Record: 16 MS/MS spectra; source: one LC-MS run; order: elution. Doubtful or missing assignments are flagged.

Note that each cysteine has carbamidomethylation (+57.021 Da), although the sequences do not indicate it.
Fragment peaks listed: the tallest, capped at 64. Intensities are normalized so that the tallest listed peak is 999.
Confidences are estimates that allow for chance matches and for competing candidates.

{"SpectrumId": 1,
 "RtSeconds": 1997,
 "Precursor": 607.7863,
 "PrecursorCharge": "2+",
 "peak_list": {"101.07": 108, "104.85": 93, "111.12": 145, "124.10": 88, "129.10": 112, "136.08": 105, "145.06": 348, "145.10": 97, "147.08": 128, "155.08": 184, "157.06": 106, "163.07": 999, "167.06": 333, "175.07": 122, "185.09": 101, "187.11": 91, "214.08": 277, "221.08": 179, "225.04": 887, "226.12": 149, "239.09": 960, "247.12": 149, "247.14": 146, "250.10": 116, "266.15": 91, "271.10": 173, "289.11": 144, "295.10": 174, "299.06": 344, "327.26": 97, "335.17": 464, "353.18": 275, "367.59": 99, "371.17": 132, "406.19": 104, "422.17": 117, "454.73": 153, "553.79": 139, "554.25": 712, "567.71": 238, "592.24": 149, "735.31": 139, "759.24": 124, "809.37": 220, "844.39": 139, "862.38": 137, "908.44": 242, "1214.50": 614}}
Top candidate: PGPTPSGTNVGSSG, probable
Modified residues: none; Calculated mass: 1213.5575 Da; Share of listed intensity explained: 30%; Species: Mus musculus; Neutral mass: 1213.558 Da
Fragment matches:
| m/z | ion |
|---|---|
| 163.07 | y2+ |
| 250.10 | y3+ |
| 406.19 | y5+ |
| 862.38 | y10+ |
| 155.08 | b2+ |
| 353.18 | b4+ |
| 809.37 | b9+ |
| 908.44 | b10+ |
| 145.06 | y2-H2O+ |
| 289.11 | y4-H2O+ |
| 844.39 | y10-H2O+ |
| 335.17 | b4-H2O+ |

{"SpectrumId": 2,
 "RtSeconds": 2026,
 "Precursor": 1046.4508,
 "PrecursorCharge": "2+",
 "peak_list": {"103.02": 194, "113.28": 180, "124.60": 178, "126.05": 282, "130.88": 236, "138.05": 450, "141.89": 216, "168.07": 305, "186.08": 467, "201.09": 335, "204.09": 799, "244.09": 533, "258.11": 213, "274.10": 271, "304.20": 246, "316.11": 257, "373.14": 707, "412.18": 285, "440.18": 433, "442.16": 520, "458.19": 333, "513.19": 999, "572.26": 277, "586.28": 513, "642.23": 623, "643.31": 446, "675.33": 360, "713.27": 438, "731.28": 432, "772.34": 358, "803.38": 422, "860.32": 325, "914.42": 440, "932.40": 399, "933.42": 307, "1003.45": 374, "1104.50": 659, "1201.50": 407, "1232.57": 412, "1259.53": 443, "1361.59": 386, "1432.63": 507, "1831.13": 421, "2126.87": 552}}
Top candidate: ESGEGAEAEGATAEGAKDEAAAA, probable
Modified residues: none; Calculated mass: 2090.8876 Da; Share of listed intensity explained: 48%; Species: Mus musculus; Neutral mass: 2090.887 Da
Fragment matches:
| m/z | ion |
|---|---|
| 675.33 | y7+ |
| 803.38 | y9+ |
| 1003.45 | y11+ |
| 1104.50 | y12+ |
| 1232.57 | y14+ |
| 1361.59 | y15+ |
| 1432.63 | y16+ |
| 274.10 | b3+ |
| 731.28 | b8+ |
| 860.32 | b9+ |
| 914.42 | y10-H2O+ |
| 772.34 | y17-H2O++ |
| 442.16 | b5-H2O+ |
| 513.19 | b6-H2O+ |
| 642.23 | b7-H2O+ |
| 713.27 | b8-H2O+ |
| 244.09 | internal GEG |
| 258.11 | internal EGA |
| 316.11 | internal DEA |

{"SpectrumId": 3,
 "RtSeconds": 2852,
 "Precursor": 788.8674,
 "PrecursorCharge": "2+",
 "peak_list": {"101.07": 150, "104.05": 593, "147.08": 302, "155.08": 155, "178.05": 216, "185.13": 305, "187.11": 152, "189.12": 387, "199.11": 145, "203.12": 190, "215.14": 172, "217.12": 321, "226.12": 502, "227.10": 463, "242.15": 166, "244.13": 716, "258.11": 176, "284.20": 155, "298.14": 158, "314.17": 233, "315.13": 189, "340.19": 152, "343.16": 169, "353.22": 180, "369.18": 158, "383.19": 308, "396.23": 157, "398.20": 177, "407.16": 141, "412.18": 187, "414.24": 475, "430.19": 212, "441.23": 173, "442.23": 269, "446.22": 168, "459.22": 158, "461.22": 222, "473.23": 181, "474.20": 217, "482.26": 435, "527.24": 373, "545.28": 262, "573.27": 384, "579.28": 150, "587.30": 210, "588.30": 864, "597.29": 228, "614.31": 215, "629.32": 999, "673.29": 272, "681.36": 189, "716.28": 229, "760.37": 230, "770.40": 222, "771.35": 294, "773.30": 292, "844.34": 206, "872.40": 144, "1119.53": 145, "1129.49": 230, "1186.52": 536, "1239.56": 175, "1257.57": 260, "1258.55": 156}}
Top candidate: ATAAVGGSAGEQEGAMVA, probable
Modified residues: none; Calculated mass: 1575.7199 Da; Share of listed intensity explained: 30%; Species: Mus musculus; Neutral mass: 1575.720 Da
Fragment matches:
| m/z | ion |
|---|---|
| 189.12 | y2+ |
| 244.13 | b3+ |
| 414.24 | b5+ |
| 872.40 | b11+ |
| 1129.49 | b13+ |
| 1186.52 | b14+ |
| 1257.57 | b15+ |
| 155.08 | b2-H2O+ |
| 226.12 | b3-H2O+ |
| 396.23 | b5-H2O+ |
| 597.29 | b8-H2O+ |
| 1239.56 | b15-H2O+ |
| 242.15 | internal AAV |
| 258.11 | internal AGE |
| 315.13 | internal GEQ |
| 101.07 | immonium Q |
| 104.05 | immonium M |

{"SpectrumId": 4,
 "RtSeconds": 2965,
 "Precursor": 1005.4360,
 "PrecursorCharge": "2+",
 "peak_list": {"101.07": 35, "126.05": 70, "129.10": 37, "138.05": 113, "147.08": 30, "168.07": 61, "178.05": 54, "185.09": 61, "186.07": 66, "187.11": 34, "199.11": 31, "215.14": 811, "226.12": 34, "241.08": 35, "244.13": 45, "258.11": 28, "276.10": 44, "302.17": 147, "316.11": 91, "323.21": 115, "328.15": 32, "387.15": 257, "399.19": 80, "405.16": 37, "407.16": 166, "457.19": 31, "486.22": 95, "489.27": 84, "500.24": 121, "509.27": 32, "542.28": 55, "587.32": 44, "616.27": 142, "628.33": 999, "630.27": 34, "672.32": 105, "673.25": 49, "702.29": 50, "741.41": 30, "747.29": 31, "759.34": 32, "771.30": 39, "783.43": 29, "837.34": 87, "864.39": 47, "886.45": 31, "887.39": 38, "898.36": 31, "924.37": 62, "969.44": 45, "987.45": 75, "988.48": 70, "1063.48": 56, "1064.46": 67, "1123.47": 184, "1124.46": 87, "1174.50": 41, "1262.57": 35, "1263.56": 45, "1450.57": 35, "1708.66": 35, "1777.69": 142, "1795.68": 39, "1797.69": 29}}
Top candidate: AQSPQQHSSGDPTEEESPV, possible
Neutral mass: 2008.857 Da
Fragment matches:
| m/z | ion |
|---|---|
| 215.14 | y2+ |
| 302.17 | y3+ |
| 887.39 | y8+ |
| 864.39 | b8+ |
| 1123.47 | b11+ |
| 898.36 | b17++ |
| 759.34 | b7-H2O+ |
| 1777.69 | b17-H2O+ |
| 328.15 | internal PTE |
| 457.19 | internal PTEE |
| 101.07 | immonium Q |

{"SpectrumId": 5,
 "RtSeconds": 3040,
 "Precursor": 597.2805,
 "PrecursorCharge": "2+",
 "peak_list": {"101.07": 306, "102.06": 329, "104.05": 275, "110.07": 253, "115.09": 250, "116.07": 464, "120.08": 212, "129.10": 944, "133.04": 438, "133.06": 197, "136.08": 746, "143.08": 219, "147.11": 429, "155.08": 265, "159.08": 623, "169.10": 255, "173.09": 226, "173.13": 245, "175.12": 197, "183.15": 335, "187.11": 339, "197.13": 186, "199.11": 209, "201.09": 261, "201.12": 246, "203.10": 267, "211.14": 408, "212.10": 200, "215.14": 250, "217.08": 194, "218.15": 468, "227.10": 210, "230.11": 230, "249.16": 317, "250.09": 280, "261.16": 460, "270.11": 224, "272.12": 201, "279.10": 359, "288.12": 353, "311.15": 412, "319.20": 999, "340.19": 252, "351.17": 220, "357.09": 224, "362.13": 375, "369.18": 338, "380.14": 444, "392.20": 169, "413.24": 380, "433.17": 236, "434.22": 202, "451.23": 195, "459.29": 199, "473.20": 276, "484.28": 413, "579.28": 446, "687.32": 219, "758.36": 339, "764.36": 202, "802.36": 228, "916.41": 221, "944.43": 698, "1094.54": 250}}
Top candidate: SAEAAAEATKNM, probable
Modified residues: none; Calculated mass: 1192.5394 Da; Share of listed intensity explained: 12%; Species: Mus musculus; Neutral mass: 1192.546 Da
Fragment matches:
| m/z | ion |
|---|---|
| 392.20 | y3+ |
| 764.36 | y7+ |
| 159.08 | b2+ |
| 288.12 | b3+ |
| 802.36 | b9+ |
| 270.11 | b3-H2O+ |
| 102.06 | immonium E |
| 104.05 | immonium M |

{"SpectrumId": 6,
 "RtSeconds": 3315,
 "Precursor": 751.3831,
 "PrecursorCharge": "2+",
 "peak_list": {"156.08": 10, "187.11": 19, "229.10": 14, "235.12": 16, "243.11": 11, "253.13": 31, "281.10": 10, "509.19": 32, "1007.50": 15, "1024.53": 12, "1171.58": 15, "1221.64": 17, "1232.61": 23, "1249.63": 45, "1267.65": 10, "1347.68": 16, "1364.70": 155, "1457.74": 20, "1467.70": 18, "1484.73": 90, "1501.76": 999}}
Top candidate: RRPTEQQQPQPH, probable
Modified residues: none; Calculated mass: 1500.7546 Da; Share of listed intensity explained: 74%; Species: Mus musculus; Neutral mass: 1500.752 Da
Fragment matches:
| m/z | ion |
|---|---|
| 156.08 | y1+ |
| 253.13 | y2+ |
| 1024.53 | b8+ |
| 1249.63 | b10+ |
| 235.12 | y2-H2O+ |
| 1007.50 | b8-NH3+ |
| 1232.61 | b10-NH3+ |
| 1221.64 | a10+ |
| 1501.76 | precursor+ |

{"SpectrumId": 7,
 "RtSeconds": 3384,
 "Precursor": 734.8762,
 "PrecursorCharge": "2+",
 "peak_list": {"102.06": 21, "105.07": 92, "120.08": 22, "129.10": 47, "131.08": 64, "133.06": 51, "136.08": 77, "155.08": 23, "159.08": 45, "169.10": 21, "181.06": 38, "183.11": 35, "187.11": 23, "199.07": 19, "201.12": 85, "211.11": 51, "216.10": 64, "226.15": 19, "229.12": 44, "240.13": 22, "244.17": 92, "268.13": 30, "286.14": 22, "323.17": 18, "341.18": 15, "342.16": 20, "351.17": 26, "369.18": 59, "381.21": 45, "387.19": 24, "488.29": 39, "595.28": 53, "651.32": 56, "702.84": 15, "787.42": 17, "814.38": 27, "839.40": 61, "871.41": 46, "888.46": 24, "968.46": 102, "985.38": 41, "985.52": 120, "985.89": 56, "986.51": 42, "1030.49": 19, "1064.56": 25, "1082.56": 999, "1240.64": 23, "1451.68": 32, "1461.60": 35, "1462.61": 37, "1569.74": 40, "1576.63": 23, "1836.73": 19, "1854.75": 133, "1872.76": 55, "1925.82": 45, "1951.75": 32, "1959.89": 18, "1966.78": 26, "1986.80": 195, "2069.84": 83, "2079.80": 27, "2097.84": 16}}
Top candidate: EVGTPPTGNQPFPK, confident
Modified residues: none; Calculated mass: 1467.7358 Da; Share of listed intensity explained: 51%; Neutral mass: 1467.738 Da
Fragment matches:
| m/z | ion |
|---|---|
| 244.17 | y2+ |
| 488.29 | y4+ |
| 787.42 | y7+ |
| 888.46 | y8+ |
| 985.52 | y9+ |
| 1082.56 | y10+ |
| 1240.64 | y12+ |
| 229.12 | b2+ |
| 286.14 | b3+ |
| 387.19 | b4+ |
| 129.10 | y1-H2O+ |
| 226.15 | y2-H2O+ |
| 1064.56 | y10-H2O+ |
| 211.11 | b2-H2O+ |
| 268.13 | b3-H2O+ |
| 369.18 | b4-H2O+ |
| 102.06 | a1+ |
| 201.12 | a2+ |
| 131.08 | internal GT-CO |
| 159.08 | internal GT |
| 595.28 | internal PPTGNQ |
| 120.08 | immonium F |

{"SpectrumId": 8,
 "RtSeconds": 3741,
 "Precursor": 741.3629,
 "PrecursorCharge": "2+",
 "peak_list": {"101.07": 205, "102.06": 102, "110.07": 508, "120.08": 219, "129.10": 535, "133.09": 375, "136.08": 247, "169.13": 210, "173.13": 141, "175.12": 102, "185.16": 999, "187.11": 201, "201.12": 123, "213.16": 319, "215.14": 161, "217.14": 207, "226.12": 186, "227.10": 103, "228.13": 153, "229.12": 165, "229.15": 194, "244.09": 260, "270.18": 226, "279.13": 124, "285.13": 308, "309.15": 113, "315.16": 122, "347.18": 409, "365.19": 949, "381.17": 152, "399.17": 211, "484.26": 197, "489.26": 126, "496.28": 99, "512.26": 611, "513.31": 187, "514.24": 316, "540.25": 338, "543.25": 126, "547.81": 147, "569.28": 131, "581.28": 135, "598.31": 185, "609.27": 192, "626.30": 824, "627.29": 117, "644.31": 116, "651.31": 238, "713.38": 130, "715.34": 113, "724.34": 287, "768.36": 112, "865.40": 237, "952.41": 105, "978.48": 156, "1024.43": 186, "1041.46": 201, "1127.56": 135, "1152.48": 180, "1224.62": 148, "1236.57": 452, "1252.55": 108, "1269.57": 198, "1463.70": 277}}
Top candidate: VIGLEDHVGSNDQV, possible
Neutral mass: 1480.711 Da
Fragment matches:
| m/z | ion |
|---|---|
| 1269.57 | y12+ |
| 213.16 | b2+ |
| 270.18 | b3+ |
| 1236.57 | b12+ |
| 228.13 | y2-H2O+ |
| 229.12 | y2-NH3+ |
| 952.41 | y9-H2O+ |
| 1252.55 | y12-NH3+ |
| 185.16 | a2+ |
| 102.06 | immonium E |
| 110.07 | immonium H |

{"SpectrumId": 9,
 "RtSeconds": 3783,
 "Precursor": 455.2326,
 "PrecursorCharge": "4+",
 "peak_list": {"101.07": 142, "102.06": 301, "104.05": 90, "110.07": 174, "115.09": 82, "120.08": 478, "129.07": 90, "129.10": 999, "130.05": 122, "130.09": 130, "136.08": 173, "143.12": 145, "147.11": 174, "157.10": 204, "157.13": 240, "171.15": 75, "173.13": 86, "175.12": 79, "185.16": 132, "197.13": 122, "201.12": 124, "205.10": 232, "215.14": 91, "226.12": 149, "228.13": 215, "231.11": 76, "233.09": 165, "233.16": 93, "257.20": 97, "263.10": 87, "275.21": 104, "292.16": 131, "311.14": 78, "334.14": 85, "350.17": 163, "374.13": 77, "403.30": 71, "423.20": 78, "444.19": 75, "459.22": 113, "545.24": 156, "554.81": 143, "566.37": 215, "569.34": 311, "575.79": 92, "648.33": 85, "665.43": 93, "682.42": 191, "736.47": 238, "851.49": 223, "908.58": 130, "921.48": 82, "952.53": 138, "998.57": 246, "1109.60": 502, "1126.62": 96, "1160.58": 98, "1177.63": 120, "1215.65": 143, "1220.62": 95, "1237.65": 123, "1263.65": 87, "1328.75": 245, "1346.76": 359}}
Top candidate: TMTQTEQFDAVYKKK, confident
Modified residues: none; Calculated mass: 1816.9029 Da; Share of listed intensity explained: 51%; Species: Mus musculus; Neutral mass: 1816.901 Da
Fragment matches:
| m/z | ion |
|---|---|
| 147.11 | y1+ |
| 275.21 | y2+ |
| 403.30 | y3+ |
| 566.37 | y4+ |
| 665.43 | y5+ |
| 736.47 | y6+ |
| 851.49 | y7+ |
| 998.57 | y8+ |
| 1126.62 | y9+ |
| 233.09 | b2+ |
| 334.14 | b3+ |
| 129.10 | y1-H2O+ |
| 130.09 | y1-NH3+ |
| 257.20 | y2-H2O+ |
| 1109.60 | y9-NH3+ |
| 554.81 | y9-H2O++ |
| 1237.65 | y10-H2O+ |
| 444.19 | b4-H2O+ |
| 545.24 | b5-H2O+ |
| 205.10 | a2+ |
| 101.07 | immonium Q |
| 102.06 | immonium E |
| 104.05 | immonium M |
| 120.08 | immonium F |
| 136.08 | immonium Y |

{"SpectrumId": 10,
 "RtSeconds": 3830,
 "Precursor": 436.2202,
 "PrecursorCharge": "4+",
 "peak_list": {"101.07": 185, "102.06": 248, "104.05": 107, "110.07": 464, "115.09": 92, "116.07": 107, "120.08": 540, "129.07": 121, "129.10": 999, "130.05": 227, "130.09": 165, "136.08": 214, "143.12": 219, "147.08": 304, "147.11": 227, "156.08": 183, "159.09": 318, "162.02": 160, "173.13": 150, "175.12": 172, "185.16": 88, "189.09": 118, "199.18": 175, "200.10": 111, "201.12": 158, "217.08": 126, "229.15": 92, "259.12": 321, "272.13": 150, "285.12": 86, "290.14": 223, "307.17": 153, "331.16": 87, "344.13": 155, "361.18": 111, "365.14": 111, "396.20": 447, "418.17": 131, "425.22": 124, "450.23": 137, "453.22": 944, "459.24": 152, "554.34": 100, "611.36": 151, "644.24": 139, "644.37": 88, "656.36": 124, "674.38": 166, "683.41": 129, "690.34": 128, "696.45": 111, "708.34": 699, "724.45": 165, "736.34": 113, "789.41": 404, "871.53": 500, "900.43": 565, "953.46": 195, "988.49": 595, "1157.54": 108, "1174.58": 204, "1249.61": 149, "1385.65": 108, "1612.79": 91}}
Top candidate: EQRGPWAQDEERLK, probable
Modified residues: none; Calculated mass: 1740.8543 Da; Share of listed intensity explained: 37%; Species: Mus musculus; Neutral mass: 1740.852 Da
Fragment matches:
| m/z | ion |
|---|---|
| 147.11 | y1+ |
| 674.38 | y5+ |
| 789.41 | y6+ |
| 459.24 | y7++ |
| 988.49 | y8+ |
| 1174.58 | y9+ |
| 953.46 | b8+ |
| 129.10 | y1-H2O+ |
| 130.09 | y1-NH3+ |
| 656.36 | y5-H2O+ |
| 450.23 | y7-H2O++ |
| 396.20 | b3-H2O+ |
| 453.22 | b4-H2O+ |
| 102.06 | a1+ |
| 159.09 | immonium W |

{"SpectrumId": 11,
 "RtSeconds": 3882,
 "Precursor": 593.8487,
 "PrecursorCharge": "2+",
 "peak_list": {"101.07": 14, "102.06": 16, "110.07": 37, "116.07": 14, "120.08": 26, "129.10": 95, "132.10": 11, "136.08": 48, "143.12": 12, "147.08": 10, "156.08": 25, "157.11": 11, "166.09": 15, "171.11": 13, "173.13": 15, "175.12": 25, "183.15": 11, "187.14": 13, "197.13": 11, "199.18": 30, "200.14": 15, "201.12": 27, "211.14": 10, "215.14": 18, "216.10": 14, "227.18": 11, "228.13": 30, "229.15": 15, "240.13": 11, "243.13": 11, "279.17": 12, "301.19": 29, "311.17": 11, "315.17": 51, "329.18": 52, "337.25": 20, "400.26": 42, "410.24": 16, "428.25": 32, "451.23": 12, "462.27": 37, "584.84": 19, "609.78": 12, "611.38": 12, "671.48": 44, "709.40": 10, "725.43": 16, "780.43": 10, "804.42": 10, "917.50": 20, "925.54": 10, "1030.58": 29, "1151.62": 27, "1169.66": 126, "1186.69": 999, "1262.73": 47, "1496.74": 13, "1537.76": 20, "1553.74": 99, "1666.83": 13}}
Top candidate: RLIVENLSSR, probable
Modified residues: none; Calculated mass: 1185.6830 Da; Share of listed intensity explained: 49%; Neutral mass: 1185.683 Da
Fragment matches:
| m/z | ion |
|---|---|
| 175.12 | y1+ |
| 462.27 | y4+ |
| 804.42 | y7+ |
| 917.50 | y8+ |
| 1030.58 | y9+ |
| 611.38 | b5+ |
| 725.43 | b6+ |
| 925.54 | b8+ |
| 157.11 | y1-H2O+ |
| 584.84 | precursor-H2O++ |
| 1186.69 | precursor+ |
| 102.06 | immonium E |

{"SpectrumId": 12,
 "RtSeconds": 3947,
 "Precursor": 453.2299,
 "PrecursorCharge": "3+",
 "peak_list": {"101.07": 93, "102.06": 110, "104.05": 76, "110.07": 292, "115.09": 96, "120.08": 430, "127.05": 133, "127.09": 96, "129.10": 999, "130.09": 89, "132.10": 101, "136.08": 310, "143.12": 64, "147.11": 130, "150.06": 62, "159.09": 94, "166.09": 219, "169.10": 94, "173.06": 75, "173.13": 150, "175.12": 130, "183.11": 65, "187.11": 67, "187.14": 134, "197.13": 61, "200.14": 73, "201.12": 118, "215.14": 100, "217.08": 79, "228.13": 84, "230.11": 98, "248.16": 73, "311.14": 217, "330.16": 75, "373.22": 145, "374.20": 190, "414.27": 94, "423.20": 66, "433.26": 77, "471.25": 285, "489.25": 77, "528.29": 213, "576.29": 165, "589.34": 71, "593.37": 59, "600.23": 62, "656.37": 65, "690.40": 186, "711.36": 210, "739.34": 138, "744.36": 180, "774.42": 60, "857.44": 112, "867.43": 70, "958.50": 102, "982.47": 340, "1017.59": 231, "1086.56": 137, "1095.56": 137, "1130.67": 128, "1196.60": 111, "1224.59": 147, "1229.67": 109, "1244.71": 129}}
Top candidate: GDVGATITDPFKH, confident
Modified residues: none; Calculated mass: 1356.6674 Da; Share of listed intensity explained: 17%; Species: Mus musculus; Neutral mass: 1356.668 Da
Fragment matches:
| m/z | ion |
|---|---|
| 528.29 | y4+ |
| 744.36 | y6+ |
| 857.44 | y7+ |
| 958.50 | y8+ |
| 1086.56 | y10+ |
| 173.06 | b2+ |
| 110.07 | immonium H |
| 120.08 | immonium F |

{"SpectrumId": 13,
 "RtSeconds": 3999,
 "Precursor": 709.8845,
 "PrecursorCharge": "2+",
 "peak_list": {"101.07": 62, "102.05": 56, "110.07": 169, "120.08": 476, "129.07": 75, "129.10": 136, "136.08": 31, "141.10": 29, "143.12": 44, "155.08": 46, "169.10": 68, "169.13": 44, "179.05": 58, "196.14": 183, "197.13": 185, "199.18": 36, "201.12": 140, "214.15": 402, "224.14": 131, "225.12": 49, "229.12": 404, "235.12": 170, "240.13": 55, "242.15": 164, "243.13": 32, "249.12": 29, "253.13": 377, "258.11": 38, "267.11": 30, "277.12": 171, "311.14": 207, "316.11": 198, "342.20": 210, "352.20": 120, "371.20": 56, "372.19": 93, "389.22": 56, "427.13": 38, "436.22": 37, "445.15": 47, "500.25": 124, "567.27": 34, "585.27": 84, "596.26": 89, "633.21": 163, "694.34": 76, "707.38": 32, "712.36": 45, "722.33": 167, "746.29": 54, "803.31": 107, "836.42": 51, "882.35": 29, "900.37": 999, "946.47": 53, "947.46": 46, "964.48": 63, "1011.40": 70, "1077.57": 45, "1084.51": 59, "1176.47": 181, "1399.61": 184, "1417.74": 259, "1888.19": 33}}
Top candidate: VELLQEQNIVPH, confident
Modified residues: none; Calculated mass: 1417.7565 Da; Share of listed intensity explained: 25%; Neutral mass: 1417.754 Da
Fragment matches:
| m/z | ion |
|---|---|
| 253.13 | y2+ |
| 352.20 | y3+ |
| 707.38 | y6+ |
| 836.42 | y7+ |
| 964.48 | y8+ |
| 1077.57 | y9+ |
| 229.12 | b2+ |
| 342.20 | b3+ |
| 235.12 | y2-H2O+ |
| 946.47 | y8-H2O+ |
| 947.46 | y8-NH3+ |
| 201.12 | a2+ |
| 101.07 | immonium Q |
| 102.05 | immonium E |
| 110.07 | immonium H |
Likely interfering peptide: QIFEPGLGMEHC, charge 2, m/z 709.31; its peaks: y1+ 179.05, b2+ 242.15, y2+ 316.11, b3+ 389.22, y3+ 445.15, y5+ 633.21, y6+ 746.29, y7+ 803.31, y8+ 900.37

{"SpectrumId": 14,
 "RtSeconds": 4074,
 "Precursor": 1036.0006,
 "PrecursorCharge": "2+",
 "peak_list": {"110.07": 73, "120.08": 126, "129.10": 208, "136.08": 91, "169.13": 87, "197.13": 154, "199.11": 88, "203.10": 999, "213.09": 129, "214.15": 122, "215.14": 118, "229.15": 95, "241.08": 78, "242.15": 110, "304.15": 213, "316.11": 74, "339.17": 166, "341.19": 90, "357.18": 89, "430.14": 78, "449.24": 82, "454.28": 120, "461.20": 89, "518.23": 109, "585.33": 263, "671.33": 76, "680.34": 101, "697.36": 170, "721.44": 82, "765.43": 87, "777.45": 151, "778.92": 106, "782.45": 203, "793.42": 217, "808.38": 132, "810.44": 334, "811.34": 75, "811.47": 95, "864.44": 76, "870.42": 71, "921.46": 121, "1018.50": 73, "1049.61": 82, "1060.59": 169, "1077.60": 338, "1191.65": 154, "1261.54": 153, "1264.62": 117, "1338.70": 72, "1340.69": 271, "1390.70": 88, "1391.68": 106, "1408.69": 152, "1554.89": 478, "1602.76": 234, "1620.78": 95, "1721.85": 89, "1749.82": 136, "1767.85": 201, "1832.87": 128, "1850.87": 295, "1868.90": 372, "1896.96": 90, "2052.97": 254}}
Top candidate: QLDPSRLPGINCGPDFTPS, confident
Modified residues: only the fixed ones; Calculated mass: 2069.9840 Da; Share of listed intensity explained: 54%; Species: Mus musculus; Neutral mass: 2069.987 Da
Fragment matches:
| m/z | ion |
|---|---|
| 203.10 | y2+ |
| 304.15 | y3+ |
| 1261.54 | y12+ |
| 242.15 | b2+ |
| 357.18 | b3+ |
| 697.36 | b6+ |
| 810.44 | b7+ |
| 1077.60 | b10+ |
| 1191.65 | b11+ |
| 1408.69 | b13+ |
| 1620.78 | b15+ |
| 1767.85 | b16+ |
| 1868.90 | b17+ |
| 339.17 | b3-H2O+ |
| 793.42 | b7-NH3+ |
| 1602.76 | b15-H2O+ |
| 1850.87 | b17-H2O+ |
| 214.15 | a2+ |
| 782.45 | a7+ |
| 1049.61 | a10+ |
| 199.11 | internal TP |
| 213.09 | internal DP |
| 341.19 | internal PSR |
| 430.14 | internal CGPD |
| 454.28 | internal PSRL |
| 461.20 | internal PDFT |
| 120.08 | immonium F |

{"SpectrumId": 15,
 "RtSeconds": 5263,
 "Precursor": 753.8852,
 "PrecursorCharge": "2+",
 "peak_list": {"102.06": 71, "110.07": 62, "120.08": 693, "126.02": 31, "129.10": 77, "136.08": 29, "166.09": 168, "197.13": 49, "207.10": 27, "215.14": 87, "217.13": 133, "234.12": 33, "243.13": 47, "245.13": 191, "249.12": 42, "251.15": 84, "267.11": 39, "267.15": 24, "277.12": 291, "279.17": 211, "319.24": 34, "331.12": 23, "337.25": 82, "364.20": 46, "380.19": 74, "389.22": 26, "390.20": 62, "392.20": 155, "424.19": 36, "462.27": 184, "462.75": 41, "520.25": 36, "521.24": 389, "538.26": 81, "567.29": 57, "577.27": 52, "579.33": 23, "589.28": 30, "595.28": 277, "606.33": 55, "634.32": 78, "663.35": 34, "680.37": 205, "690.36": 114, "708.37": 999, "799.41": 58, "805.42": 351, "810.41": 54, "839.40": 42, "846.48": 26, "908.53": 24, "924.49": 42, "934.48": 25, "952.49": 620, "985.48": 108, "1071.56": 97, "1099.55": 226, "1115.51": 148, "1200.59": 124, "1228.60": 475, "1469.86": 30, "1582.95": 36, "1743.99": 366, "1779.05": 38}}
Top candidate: IHESAGLPFFEIF, confident
Modified residues: none; Calculated mass: 1505.7555 Da; Share of listed intensity explained: 78%; Neutral mass: 1505.756 Da
Fragment matches:
| m/z | ion |
|---|---|
| 166.09 | y1+ |
| 279.17 | y2+ |
| 799.41 | y6+ |
| 251.15 | b2+ |
| 380.19 | b3+ |
| 538.26 | b5+ |
| 595.28 | b6+ |
| 708.37 | b7+ |
| 805.42 | b8+ |
| 952.49 | b9+ |
| 1099.55 | b10+ |
| 1228.60 | b11+ |
| 390.20 | y3-H2O+ |
| 520.25 | b5-H2O+ |
| 577.27 | b6-H2O+ |
| 690.36 | b7-H2O+ |
| 934.48 | b9-H2O+ |
| 567.29 | a6+ |
| 680.37 | a7+ |
| 924.49 | a9+ |
| 1071.56 | a10+ |
| 215.14 | internal EI-CO |
| 217.13 | internal PF-CO |
| 243.13 | internal EI |
| 245.13 | internal PF |
| 249.12 | internal FE-CO |
| 267.11 | internal HE |
| 277.12 | internal FE |
| 392.20 | internal PFF |
| 424.19 | internal FFE |
| 521.24 | internal PFFE |
| 634.32 | internal PFFEI |
| 102.06 | immonium E |
| 110.07 | immonium H |
| 120.08 | immonium F |

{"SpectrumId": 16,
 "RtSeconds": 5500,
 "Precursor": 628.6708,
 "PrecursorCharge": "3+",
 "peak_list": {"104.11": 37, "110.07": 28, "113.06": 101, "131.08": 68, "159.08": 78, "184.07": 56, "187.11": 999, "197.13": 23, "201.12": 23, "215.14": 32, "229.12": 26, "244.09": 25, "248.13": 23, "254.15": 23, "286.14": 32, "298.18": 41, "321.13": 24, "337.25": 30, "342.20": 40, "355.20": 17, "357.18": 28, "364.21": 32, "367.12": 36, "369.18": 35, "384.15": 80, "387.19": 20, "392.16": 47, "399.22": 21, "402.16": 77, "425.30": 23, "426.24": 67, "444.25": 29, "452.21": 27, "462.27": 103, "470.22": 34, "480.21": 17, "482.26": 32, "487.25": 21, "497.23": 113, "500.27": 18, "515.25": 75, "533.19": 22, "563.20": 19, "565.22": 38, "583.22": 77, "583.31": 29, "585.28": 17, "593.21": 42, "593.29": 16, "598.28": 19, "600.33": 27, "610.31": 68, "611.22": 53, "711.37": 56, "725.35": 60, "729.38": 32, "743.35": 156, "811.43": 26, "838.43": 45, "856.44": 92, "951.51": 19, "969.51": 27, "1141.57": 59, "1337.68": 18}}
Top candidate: SAGGELLDLLGDITLTGAPA, probable
Modified residues: none; Calculated mass: 1882.9888 Da; Share of listed intensity explained: 62%; Species: Mus musculus; Neutral mass: 1882.991 Da
Fragment matches:
| m/z | ion |
|---|---|
| 187.11 | y2+ |
| 159.08 | b2+ |
| 402.16 | b5+ |
| 515.25 | b6+ |
| 743.35 | b8+ |
| 856.44 | b9+ |
| 1141.57 | b12+ |
| 384.15 | b5-H2O+ |
| 497.23 | b6-H2O+ |
| 610.31 | b7-H2O+ |
| 725.35 | b8-H2O+ |
| 838.43 | b9-H2O+ |
| 951.51 | b10-H2O+ |
| 1337.68 | b14-H2O+ |
| 131.08 | a2+ |
| 487.25 | a6+ |
| 197.13 | internal IT-H2O |
| 201.12 | internal LD-CO |
| 215.14 | internal IT |
| 229.12 | internal LD |
| 244.09 | internal GGE |
| 286.14 | internal LGD |
| 342.20 | internal LLD |
| 357.18 | internal GGEL |
| 387.19 | internal GDIT |
| 399.22 | internal DLLG |

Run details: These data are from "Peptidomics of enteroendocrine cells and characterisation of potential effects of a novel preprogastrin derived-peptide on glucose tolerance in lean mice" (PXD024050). The biological source of the sample is Mus musculus. Peptidomics of mouse enteroendocrine cells (FACS-purified NeuroD1/YFP-positive cells), gastrointestinal tissue and primary intestinal culture supernatants to identify novel gut-derived peptides. Designs include regional comparison along the gut, basal versus forskolin/IBMX/glucose-stimulated secretion, and lean versus high fat diet-fed mice. Selected candidate peptides were then tested in vivo for effects on glucose tolerance. FACS-sorted cells or tissue homogenised in 6 M guanidine HCl, 80% acetonitrile precipitation, HLB µElution SPE, reduction and alkylation; nano-flow LC-MS/MS on Q Exactive Plus, data-dependent acquisition, PEAKS identification. Protease treatment was omitted before the peptides were measured.